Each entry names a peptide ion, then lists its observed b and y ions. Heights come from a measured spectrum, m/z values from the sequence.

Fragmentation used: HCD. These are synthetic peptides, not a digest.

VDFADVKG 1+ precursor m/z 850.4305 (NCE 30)
204.134 / 4500 (y2), 215.103 / 1300 (b2), 303.203 / 3000 (y3), 362.171 / 2600 (b3), 418.230 / 1400 (y4)
433.208 / 2600 (b4), 489.267 / 1100 (y5), 548.235 / 10000 (b5), 636.335 / 2300 (y6), 647.304 / 1899 (b6)

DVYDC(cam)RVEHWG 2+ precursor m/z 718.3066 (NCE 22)
215.103 / 900 (b2), 262.119 / 2500 (y2), 399.178 / 2100 (y3), 472.214 / 2200 (y7^2+), 493.193 / 500 (b4)
528.220 / 700 (y4), 529.727 / 500 (y8^2+), 587.751 / 8901 (b9^2+), 611.259 / 3301 (y9^2+), 660.793 / 3000 (y10^2+)
680.791 / 10000 (b10^2+), 783.390 / 300 (y6), 809.325 / 500 (b6), 908.393 / 900 (b7), 943.420 / 1000 (y7)
1037.436 / 3999 (b8), 1058.447 / 1200 (y8), 1174.495 / 5000 (b9), 1221.511 / 1400 (y9)

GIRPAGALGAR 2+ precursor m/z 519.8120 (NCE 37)
171.113 / 1300 (b2), 175.119 / 3101 (y1), 303.178 / 300 (y3), 312.185 / 200 (b7^2+), 327.214 / 3201 (b3)
356.709 / 1400 (y8^2+), 397.238 / 200 (b9^2+), 416.262 / 300 (y4), 434.759 / 500 (y9^2+), 487.299 / 200 (y5)
491.301 / 100 (y10^2+), 544.320 / 1200 (y6), 552.325 / 300 (b6), 615.357 / 1100 (y7), 623.362 / 1801 (b7)
712.410 / 10000 (y8), 736.446 / 800 (b8), 793.468 / 1400 (b9), 864.505 / 700 (b10)

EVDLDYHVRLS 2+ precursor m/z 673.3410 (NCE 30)
106.050 / 390 (y1), 110.071 / 1039 (imm. H), 219.134 / 519 (y2), 229.118 / 3896 (b2), 306.185 / 1169 (y5^2+)
344.145 / 6621 (b3), 375.235 / 5586 (y3), 387.716 / 2727 (y6^2+), 445.230 / 2078 (y7^2+), 457.229 / 519 (b4)
474.303 / 5713 (y4), 501.772 / 4155 (y8^2+), 559.285 / 7402 (y9^2+), 564.278 / 2467 (b9^2+), 572.256 / 1428 (b5)
608.820 / 2208 (y10^2+), 611.362 / 8184 (y5), 620.820 / 1428 (b10^2+), 735.320 / 390 (b6), 774.426 / 8960 (y6)
872.378 / 1428 (b7), 889.453 / 10000 (y7), 971.447 / 649 (b8), 1002.537 / 3506 (y8), 1117.564 / 9482 (y9)

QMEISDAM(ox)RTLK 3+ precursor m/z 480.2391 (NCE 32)
147.113 / 4600 (y1), 260.106 / 400 (b2), 260.197 / 700 (y2), 332.694 / 200 (y5^2+), 361.245 / 400 (y3)
368.213 / 3899 (y6^2+), 389.149 / 300 (b3), 425.726 / 1700 (y7^2+), 469.242 / 10000 (y8^2+), 517.346 / 800 (y4)
525.784 / 4099 (y9^2+), 590.306 / 3101 (y10^2+), 646.802 / 500 (b11^2+), 655.826 / 700 (y11^2+), 664.381 / 700 (y5)
735.418 / 1000 (y6), 850.445 / 700 (y7), 937.477 / 1899 (y8), 1050.561 / 200 (y9)

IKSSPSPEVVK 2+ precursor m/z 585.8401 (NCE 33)
147.113 / 2100 (y1), 242.186 / 2400 (b2), 246.181 / 700 (y2), 329.218 / 600 (b3), 345.250 / 400 (y3)
416.250 / 400 (b4), 529.298 / 3601 (y10^2+), 571.345 / 1300 (y5), 658.377 / 300 (y6), 755.430 / 3501 (y7)
826.430 / 300 (b8), 842.462 / 1899 (y8), 925.499 / 500 (b9), 929.494 / 10000 (y9), 1057.589 / 300 (y10)

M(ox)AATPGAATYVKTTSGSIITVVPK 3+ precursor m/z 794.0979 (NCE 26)
219.080 / 2700 (b2), 244.166 / 1801 (y2), 290.117 / 1700 (b3), 343.234 / 400 (y3), 391.165 / 2000 (b4)
665.901 / 500 (y13^2+), 847.490 / 200 (y16^2+), 883.009 / 300 (y17^2+), 913.572 / 200 (y9), 947.038 / 400 (y19^2+)
995.565 / 10000 (y20^2+), 1000.604 / 400 (y10), 1046.088 / 3401 (y21^2+), 1081.607 / 2300 (y22^2+), 1101.651 / 300 (y11)
1117.126 / 500 (y23^2+), 1202.699 / 700 (y12), 1330.794 / 400 (y13)

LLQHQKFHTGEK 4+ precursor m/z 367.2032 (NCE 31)
147.113 / 5000 (y1), 217.616 / 200 (y4^2+), 227.175 / 1000 (b2), 276.155 / 900 (y2), 286.145 / 2100 (y5^2+)
333.177 / 3501 (y3), 359.680 / 900 (y6^2+), 371.193 / 2500 (y9^3+), 413.879 / 500 (y10^3+), 423.727 / 1100 (y7^2+)
434.225 / 8501 (y4), 440.567 / 500 (b11^3+), 451.574 / 3799 (y11^3+), 487.756 / 1000 (y8^2+), 556.286 / 10000 (y9^2+)
571.283 / 3999 (y5), 620.315 / 500 (y10^2+), 718.352 / 2800 (y6), 846.447 / 2300 (y7), 974.505 / 1000 (y8)

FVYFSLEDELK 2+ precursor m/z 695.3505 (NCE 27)
147.113 / 300 (y1), 247.144 / 5098 (b2), 260.197 / 400 (y2), 389.239 / 200 (y3), 410.207 / 1600 (b3)
504.266 / 600 (y4), 572.282 / 600 (y9^2+), 633.309 / 800 (y5), 644.308 / 100 (b5), 746.393 / 1200 (y6)
833.425 / 5498 (y7), 980.494 / 4900 (y8), 1143.557 / 10000 (y9), 1242.625 / 500 (y10)

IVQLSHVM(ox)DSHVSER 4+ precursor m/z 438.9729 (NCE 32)
175.119 / 3201 (y1), 213.160 / 2100 (b2), 304.162 / 600 (y2), 314.164 / 3000 (y5^2+), 341.218 / 500 (b3)
357.680 / 6499 (y6^2+), 391.194 / 7700 (y3), 404.852 / 1300 (y10^3+), 415.194 / 700 (y7^2+), 433.863 / 1500 (y11^3+)
471.558 / 900 (y12^3+), 488.711 / 1600 (y8^2+), 490.262 / 10000 (y4), 514.244 / 600 (y13^3+), 538.245 / 1700 (y9^2+)
606.775 / 2900 (y10^2+), 627.321 / 2000 (y5), 650.291 / 3401 (y11^2+), 706.833 / 2400 (y12^2+), 714.353 / 2300 (y6)
770.862 / 300 (y13^2+), 829.380 / 1899 (y7), 976.415 / 1500 (y8), 1075.484 / 1000 (y9)

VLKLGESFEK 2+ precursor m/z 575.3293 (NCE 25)
147.113 / 800 (y1), 213.160 / 1801 (b2), 276.155 / 200 (y2), 341.255 / 800 (b3), 423.224 / 200 (y3)
454.339 / 2100 (b4), 469.253 / 10000 (y8^2+), 510.256 / 700 (y4), 511.360 / 200 (b5), 525.795 / 3101 (y9^2+)
639.298 / 300 (y5), 640.403 / 400 (b6), 696.320 / 5298 (y6), 809.404 / 6602 (y7), 937.499 / 4500 (y8)
1003.546 / 700 (b9), 1050.583 / 300 (y9)

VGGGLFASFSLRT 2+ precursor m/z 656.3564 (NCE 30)
157.097 / 900 (b2), 214.119 / 500 (b3), 271.140 / 1700 (b4), 276.167 / 500 (y2), 384.224 / 1400 (b5)
389.251 / 400 (y3), 476.283 / 1400 (y4), 531.293 / 500 (b6), 596.827 / 100 (b12^2+), 602.330 / 200 (b7)
623.351 / 1700 (y5), 710.383 / 5298 (y6), 781.420 / 8101 (y7), 928.489 / 10000 (y8), 1041.573 / 1000 (y9)
1098.594 / 600 (y10), 1155.616 / 1000 (y11), 1212.637 / 1801 (y12)

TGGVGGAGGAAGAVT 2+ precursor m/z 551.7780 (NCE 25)
120.066 / 5000 (y1), 159.076 / 200 (b2), 216.098 / 1200 (b3), 219.134 / 3601 (y2), 315.166 / 1200 (b4)
347.193 / 200 (y4), 372.188 / 400 (b5), 418.230 / 300 (y5), 489.267 / 100 (y6), 500.246 / 600 (b7)
557.268 / 200 (b8), 603.310 / 300 (y8), 614.289 / 200 (b9), 674.347 / 200 (y9), 685.326 / 600 (b10)
731.368 / 100 (y10), 756.363 / 800 (b11), 788.390 / 500 (y11), 813.385 / 3301 (b12), 884.422 / 10000 (b13)
983.490 / 2200 (b14)